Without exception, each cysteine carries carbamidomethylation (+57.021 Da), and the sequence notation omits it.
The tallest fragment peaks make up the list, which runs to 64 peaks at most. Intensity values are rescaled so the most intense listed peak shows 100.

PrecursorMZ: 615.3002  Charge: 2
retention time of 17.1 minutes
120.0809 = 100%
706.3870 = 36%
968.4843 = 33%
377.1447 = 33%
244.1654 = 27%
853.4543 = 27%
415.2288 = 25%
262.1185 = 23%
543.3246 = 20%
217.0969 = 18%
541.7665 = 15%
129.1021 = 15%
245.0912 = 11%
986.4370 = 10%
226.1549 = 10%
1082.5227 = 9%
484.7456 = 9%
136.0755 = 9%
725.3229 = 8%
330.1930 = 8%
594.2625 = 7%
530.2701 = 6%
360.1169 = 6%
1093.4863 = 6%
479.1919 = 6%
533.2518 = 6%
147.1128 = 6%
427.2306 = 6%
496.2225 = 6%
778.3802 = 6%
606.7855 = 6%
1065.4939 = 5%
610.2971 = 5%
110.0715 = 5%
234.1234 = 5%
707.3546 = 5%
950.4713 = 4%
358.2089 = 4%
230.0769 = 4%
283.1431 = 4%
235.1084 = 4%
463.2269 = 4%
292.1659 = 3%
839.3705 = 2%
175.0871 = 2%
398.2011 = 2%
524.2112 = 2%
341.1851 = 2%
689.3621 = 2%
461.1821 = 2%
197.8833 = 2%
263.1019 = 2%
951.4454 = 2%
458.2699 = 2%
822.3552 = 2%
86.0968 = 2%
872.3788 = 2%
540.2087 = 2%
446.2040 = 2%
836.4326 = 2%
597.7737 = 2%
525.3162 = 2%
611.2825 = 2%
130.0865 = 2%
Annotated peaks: 120.0809 immonium F; 129.1021 y1-H2O; 130.0865 y1-NH3; 136.0755 immonium Y; 147.1128 y1; 226.1549 y2-H2O; 230.0769 internal ND; 234.1234 a2; 235.1084 internal DF-CO; 244.1654 y2; 245.0912 b2-NH3; 262.1185 b2; 263.1019 internal DF; 292.1659 internal YK; 341.1851 y3-NH3; 358.2089 y3; 360.1169 b3-NH3; 377.1447 b3; 398.2011 y4-NH3; 415.2288 y4; 427.2306 y7(2+); 463.2269 internal YKGN; 484.7456 y8(2+); 496.2225 a4; 524.2112 b4; 540.2087 internal NDFY; 541.7665 y9(2+); 543.3246 y5; 606.7855 p-NH3(2+); 689.3621 y6-NH3; 706.3870 y6; 836.4326 y7-NH3; 853.4543 y7; 950.4713 y8-H2O; 968.4843 y8; 986.4370 b8; 1082.5227 y9
Rank 1: FNDFYKGNPK (confident)
Calculated mass: 1228.5877 Da
Mass error: -1.5 ppm
Intensity explained: 80%
Cleavages seen: 9 of 9
Protein's organism: Sordaria macrospora
Neutral mass: 1228.586 Da
Residues whose order the peaks leave open: none

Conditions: Sample: Sordaria macrospora. Recorded for this sample: strain: R19027 (wild type); genotype: wild type; genome: PRJNA391581; material: mycelium; time: 7 days; medium: BMM liquid medium; method: trypsin digestion, pH 8. Proteolysis: trypsin.